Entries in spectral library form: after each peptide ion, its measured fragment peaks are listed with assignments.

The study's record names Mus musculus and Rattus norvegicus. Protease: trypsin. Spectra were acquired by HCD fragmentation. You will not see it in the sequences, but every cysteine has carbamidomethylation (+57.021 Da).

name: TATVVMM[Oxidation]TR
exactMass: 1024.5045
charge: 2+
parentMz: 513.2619
masses: [101.0719, 110.0722, 112.0877, 116.0714, 120.0813, 129.0667, 129.1029, 130.0870, 133.0616, 136.0765, 143.1180, 145.0979, 147.1133, 155.1189, 158.0928, 159.0778, 166.0622, 173.0929, 173.1293, 175.1198, 183.1138, 195.1133, 197.1288, 199.1815, 201.1244, 210.0263, 226.1194, 226.1567, 227.1768, 241.1099, 252.0795, 254.1519, 256.1303, 269.1073, 274.1407, 276.1665, 302.7664, 302.8012, 327.2034, 355.2008, 374.2114, 382.1373, 385.2405, 398.1525, 403.1681, 423.2067, 453.7291, 483.2587, 490.2463, 491.2599, 495.3040, 504.2688, 504.7602, 520.7708, 554.2437, 589.3150, 605.3073, 643.3204, 653.3135, 688.3836, 752.3809, 789.4334, 809.4042, 853.4284]
heights: [244, 459, 79, 69, 153, 87, 793, 131, 74, 362, 77, 794, 268, 156, 122, 97, 116, 541, 630, 718, 134, 78, 66, 112, 247, 155, 74, 72, 68, 80, 69, 101, 420, 472, 153, 83, 63, 100, 142, 179, 67, 283, 131, 80, 69, 164, 73, 286, 361, 157, 63, 251, 272, 102, 552, 827, 72, 71, 1000, 316, 239, 488, 114, 285]
label: [null, null, "imm(R-17)", null, null, null, null, null, null, null, null, "a2", null, null, "y1-17", null, null, "b2", null, "y1", null, null, null, null, null, null, null, null, null, null, null, null, "b3-18", null, "b3", "y2", null, null, null, "b4-18", null, null, null, null, null, "y3", "y8-18^2+", null, "y4-64", null, null, null, null, null, "y4", "y5-64", null, null, "y5", "y6-64", "y6", "y7-64", null, "y7"]
Confidence: good, 85%
Alternative assignments: TATVVM[Oxidation]MTR (speculative, 10%)

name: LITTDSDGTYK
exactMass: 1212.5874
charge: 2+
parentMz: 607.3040
masses: [101.0715, 102.0561, 109.7102, 110.0719, 112.0765, 129.1030, 130.0870, 136.0761, 147.1136, 157.0975, 168.0772, 175.1199, 185.1288, 186.0883, 187.1435, 199.1599, 199.1813, 203.1029, 210.0263, 211.9380, 215.1402, 227.1763, 229.1006, 232.1410, 262.1512, 268.1301, 276.1037, 283.1430, 285.1573, 302.7962, 310.1772, 354.2398, 450.2381, 468.2480, 485.2175, 492.3551, 507.3673, 519.3708, 521.3864, 541.7433, 543.2411, 543.3264, 549.3770, 562.4070, 583.2747, 598.3021, 610.3321, 615.3525, 646.3351, 670.3080, 785.3344, 805.3160, 810.4466, 864.4677, 868.3695, 886.3841, 928.4800, 929.4682, 938.4988, 943.3870, 969.4164, 987.4273, 997.4159, 1100.5103]
heights: [34, 29, 33, 69, 31, 124, 53, 78, 85, 67, 35, 76, 34, 54, 29, 34, 1000, 44, 41, 35, 38, 288, 27, 37, 37, 40, 37, 28, 38, 53, 63, 47, 37, 216, 28, 44, 28, 30, 65, 27, 41, 32, 192, 28, 44, 30, 75, 36, 40, 136, 166, 28, 36, 58, 40, 169, 49, 32, 29, 37, 54, 724, 48, 50]
label: [null, null, null, null, null, "y1-18", "y1-17", "imm(Y)", "y1", null, null, null, null, null, "int IT-28", null, "a2", "int TT", null, null, "int IT", "b2", null, null, null, null, null, null, null, null, "y2", null, "y4-18", "y4", "y9-18^2+", null, null, null, null, null, null, null, null, null, "y5", "precursor-18^2+", null, null, null, "y6", "y7", null, null, null, "y8-18", "y8", null, null, null, null, "y9-18", "y9", null, "y10"]
Confidence: firm, 99%

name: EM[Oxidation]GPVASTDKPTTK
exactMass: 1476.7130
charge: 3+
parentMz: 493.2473
masses: [102.0556, 110.0717, 127.0875, 129.1028, 130.0867, 136.0760, 140.3309, 147.1135, 155.0820, 159.0763, 167.0823, 169.1344, 175.1201, 178.0512, 185.0924, 195.0772, 196.0614, 197.1299, 207.1111, 212.4678, 213.0878, 226.1557, 236.1406, 248.1613, 252.0988, 254.1508, 259.0764, 297.1917, 302.7736, 302.8067, 303.2174, 316.0966, 325.1871, 345.1814, 349.2090, 382.2141, 395.7188, 428.8998, 430.2256, 439.2372, 446.2616, 448.2182, 459.7234, 460.2283, 460.7261, 461.2242, 465.9090, 474.7567, 484.2243, 512.2255, 524.2892, 572.8145, 574.3593, 581.3500, 601.3281, 684.3793, 689.3834, 749.3464, 774.4138, 790.4319, 877.4675, 930.4872, 948.5040, 1047.5682]
heights: [91, 158, 352, 549, 143, 125, 60, 190, 556, 78, 584, 367, 146, 152, 111, 1000, 291, 93, 62, 94, 193, 270, 72, 121, 170, 333, 380, 89, 124, 61, 96, 187, 130, 63, 80, 89, 116, 131, 60, 228, 569, 64, 72, 83, 129, 135, 85, 312, 202, 70, 78, 127, 310, 62, 465, 79, 190, 72, 74, 201, 396, 107, 576, 107]
label: ["a1", null, "int GP-28", "y1-18", "y1-17", null, null, "y1", "int GP", "int AS", null, "int PV-28", null, null, null, null, null, "int PV", null, null, "b2-64", "int KP", null, "y2", null, "int GPV", "b2-18", null, null, null, null, "b3-18", "int GPVA", null, "y3", "y11^3+", "y7^2+", null, "y8-18^2+", "y8^2+", "y4", null, null, null, null, null, null, "y9^2+", null, "b5-18", "y10^2+", "y11^2+", "y5", null, "y12^2+", null, "y6", null, null, "y7", "y8", "y9-18", "y9", "y10"]
Confidence: firm, 99%

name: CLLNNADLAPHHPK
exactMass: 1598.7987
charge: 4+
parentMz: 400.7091
masses: [110.0720, 116.0711, 120.0815, 129.1030, 130.0871, 133.0436, 136.0760, 141.0660, 141.1023, 147.1134, 155.1187, 157.1343, 158.0933, 161.0931, 166.0616, 173.1292, 175.1199, 183.1144, 185.1293, 199.1813, 201.1242, 212.0684, 226.1554, 227.1766, 228.1365, 229.1207, 235.1201, 238.0831, 244.1668, 246.1280, 255.1716, 258.0989, 259.6465, 260.1971, 274.1231, 274.6469, 300.1559, 302.7868, 308.1734, 312.6464, 322.1887, 326.1171, 343.6927, 372.1798, 381.2246, 383.2692, 387.2090, 404.1985, 413.2032, 434.5353, 443.2133, 451.2293, 457.7470, 501.2489, 508.2574, 517.2796, 548.2856, 572.3081, 582.7729, 598.2675, 615.3429, 651.2997, 686.3766, 756.3879]
heights: [1000, 111, 355, 673, 273, 92, 74, 88, 90, 852, 76, 364, 74, 79, 95, 398, 366, 205, 146, 73, 862, 74, 185, 87, 72, 410, 717, 262, 819, 784, 74, 121, 89, 87, 768, 227, 106, 93, 589, 140, 246, 70, 206, 504, 294, 76, 489, 134, 168, 167, 69, 71, 96, 232, 81, 248, 605, 192, 92, 107, 484, 75, 138, 79]
label: ["imm(H)", null, null, "y1-18", "y1-17", "a1", null, null, null, "y1", null, "int LA-28", null, null, null, null, null, null, "int LA", "int LL-28", "int DL-28", null, "y2-18", "int LL", "int LN", "int DL", "int PH", null, "y2", "a2", null, null, "y4^2+", null, "b2", null, "int ADL", null, "y5^2+", null, null, null, "y6^2+", "int PHH", "y3", null, "b3", null, null, null, null, null, "y8^2+", "b4", null, null, null, null, null, "b5-17", "y5", null, "y6", null]
Confidence: firm, 99%

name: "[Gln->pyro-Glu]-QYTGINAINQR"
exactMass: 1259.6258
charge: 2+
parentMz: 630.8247
masses: [101.0715, 102.0555, 110.0717, 120.0814, 129.0659, 129.1028, 130.0654, 130.0864, 136.0762, 143.1183, 147.1128, 157.1337, 158.0922, 159.0776, 159.0916, 173.1289, 175.1200, 185.1284, 186.0880, 187.1445, 197.1276, 199.1811, 201.1237, 210.0255, 212.3765, 228.1346, 229.1185, 240.1352, 244.1660, 247.1086, 265.1178, 286.1483, 293.1129, 299.1719, 302.7926, 303.1782, 358.1404, 376.1504, 387.1665, 400.1939, 404.2271, 415.1624, 417.2219, 433.1720, 492.2597, 502.2719, 517.3038, 518.2577, 522.3156, 530.3068, 601.3472, 612.8164, 613.3104, 614.3008, 645.3735, 698.3566, 715.3871, 731.3312, 828.4623, 885.4891, 888.4933, 914.4109, 932.4423, 1003.4758]
heights: [115, 113, 179, 280, 60, 445, 156, 88, 281, 168, 93, 64, 111, 75, 91, 65, 370, 69, 103, 88, 73, 102, 138, 83, 57, 84, 67, 82, 60, 76, 134, 61, 61, 70, 71, 106, 329, 119, 61, 77, 65, 336, 375, 220, 60, 143, 70, 94, 63, 265, 323, 83, 137, 72, 65, 171, 1000, 122, 81, 119, 82, 69, 55, 85]
label: ["imm(Q)", null, null, null, null, null, null, null, "imm(Y)", null, null, "int AI-28", "y1-17", "int TG", null, null, "y1", "int AI", "int NA", null, null, null, null, null, null, "int IN", null, null, null, "a2", "int YT", "y2-17", null, "int INA", null, "y2", "b3-18", "b3", null, "y3-17", null, "b4-18", "y3", "b4", null, null, null, null, null, "y4", "y5", null, null, null, null, "y6-17", "y6", "b7", "y7", "y8", null, null, null, null]
Confidence: firm, 99%